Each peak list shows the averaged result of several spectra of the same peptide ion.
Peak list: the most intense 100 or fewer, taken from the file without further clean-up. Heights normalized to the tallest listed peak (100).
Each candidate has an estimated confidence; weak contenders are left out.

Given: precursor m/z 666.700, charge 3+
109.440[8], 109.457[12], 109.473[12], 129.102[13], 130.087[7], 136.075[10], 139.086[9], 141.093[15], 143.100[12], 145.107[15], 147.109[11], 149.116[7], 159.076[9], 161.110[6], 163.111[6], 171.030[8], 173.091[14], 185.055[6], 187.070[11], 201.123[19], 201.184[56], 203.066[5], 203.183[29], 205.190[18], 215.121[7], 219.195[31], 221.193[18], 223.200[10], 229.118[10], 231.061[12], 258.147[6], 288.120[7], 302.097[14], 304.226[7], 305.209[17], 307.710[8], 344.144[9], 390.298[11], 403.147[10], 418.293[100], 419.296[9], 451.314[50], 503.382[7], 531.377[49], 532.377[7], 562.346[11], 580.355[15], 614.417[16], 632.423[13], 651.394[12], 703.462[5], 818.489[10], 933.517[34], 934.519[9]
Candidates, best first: {"[+304.2054]-LITADDLDDAAEK[+304.2054]": 0.99}
PTMs: an iTRAQ 8-plex tag on the N-terminus and an iTRAQ 8-plex tag on K13
Bonds covered: 9 of 12
Protein's organism: Arabidopsis thaliana
Stretches of unproven order: L7-A10
Fragment assignments:
159.076 → int(AD-CO)
173.091 → int(TA)
187.070 → int(AD)
201.123 → int(DL-CO)
203.066 → int(DD-CO)
229.118 → int(DL)
231.061 → int(DD)
288.120 → int(TAD)
302.097 → int(ADD)
305.209 → cleaved tag
344.144 → int(DDL)
390.298 → a1
403.147 → int(TADD)
418.293 → b1
419.296 → b1 13C
451.314 → y1
503.382 → a2
531.377 → b2
532.377 → b2 13C
562.346 → y2-H2O
580.355 → y2
614.417 → b3-H2O
632.423 → b3
651.394 → y3
703.462 → b4
818.489 → b5
933.517 → b6
934.519 → b6 13C

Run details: The sample under study is from Arabidopsis thaliana. Ion dissociation was performed by HCD.